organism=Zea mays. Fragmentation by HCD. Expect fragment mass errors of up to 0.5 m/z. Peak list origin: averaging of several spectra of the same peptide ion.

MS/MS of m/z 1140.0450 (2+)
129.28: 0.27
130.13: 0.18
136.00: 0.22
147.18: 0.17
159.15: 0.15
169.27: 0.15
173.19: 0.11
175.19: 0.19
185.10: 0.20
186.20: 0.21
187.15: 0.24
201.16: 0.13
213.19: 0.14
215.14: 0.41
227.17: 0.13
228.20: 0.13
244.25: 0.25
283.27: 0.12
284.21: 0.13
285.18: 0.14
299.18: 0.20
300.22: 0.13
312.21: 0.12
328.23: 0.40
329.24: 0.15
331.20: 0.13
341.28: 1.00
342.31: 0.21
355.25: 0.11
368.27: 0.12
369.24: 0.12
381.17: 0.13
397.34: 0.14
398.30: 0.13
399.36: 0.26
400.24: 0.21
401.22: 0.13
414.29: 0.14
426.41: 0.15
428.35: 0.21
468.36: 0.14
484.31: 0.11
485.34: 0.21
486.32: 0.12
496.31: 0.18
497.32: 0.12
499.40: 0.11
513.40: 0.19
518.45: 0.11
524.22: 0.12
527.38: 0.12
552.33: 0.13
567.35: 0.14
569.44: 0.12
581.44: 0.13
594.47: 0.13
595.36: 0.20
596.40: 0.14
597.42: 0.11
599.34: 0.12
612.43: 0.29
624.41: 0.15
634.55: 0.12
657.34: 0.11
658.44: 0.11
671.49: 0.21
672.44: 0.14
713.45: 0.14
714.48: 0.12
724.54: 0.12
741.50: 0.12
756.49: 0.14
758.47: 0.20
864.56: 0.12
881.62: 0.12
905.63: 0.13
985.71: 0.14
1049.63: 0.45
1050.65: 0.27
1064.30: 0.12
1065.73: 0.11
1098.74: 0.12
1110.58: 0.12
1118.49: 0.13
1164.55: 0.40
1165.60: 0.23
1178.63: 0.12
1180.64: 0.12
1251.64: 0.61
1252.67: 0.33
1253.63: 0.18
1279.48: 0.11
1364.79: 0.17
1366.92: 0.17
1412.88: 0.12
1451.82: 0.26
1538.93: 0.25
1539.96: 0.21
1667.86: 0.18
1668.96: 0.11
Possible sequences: {"DVLANVESSLSN[Deamidated]GSFSWGSPPK": "99%"}
Elemental formula: C100H151N25O36
Theoretical neutral mass: 2278.0754 Da
Bond coverage: 19 of 21
Assigned peaks:
  341.28 y3
  1251.64 y12
  1049.63 y10
  215.14 b2
  1164.55 y11
  328.23 b3
  1252.67 y12 isotope
  612.43 b6
  1050.65 y10 isotope
  129.28 y1-H2O
  1451.82 y14
  399.36 b4
  244.25 y2
  1538.93 y15
  187.15 a2
  1165.60 y11 isotope
  428.35 y4
  671.49 y6
  485.34 y5
  1539.96 y15 isotope
  595.36 b6-NH3
  758.47 y7
  513.40 b5
  496.31 b5-NH3
  1667.86 y16
  147.18 y1
  1364.79 y13
  159.15 immonium W
  468.36 y5-NH3
  713.45 a7
  594.47 b6-H2O
  905.63 y8
  741.50 b7
  1668.96 y16 isotope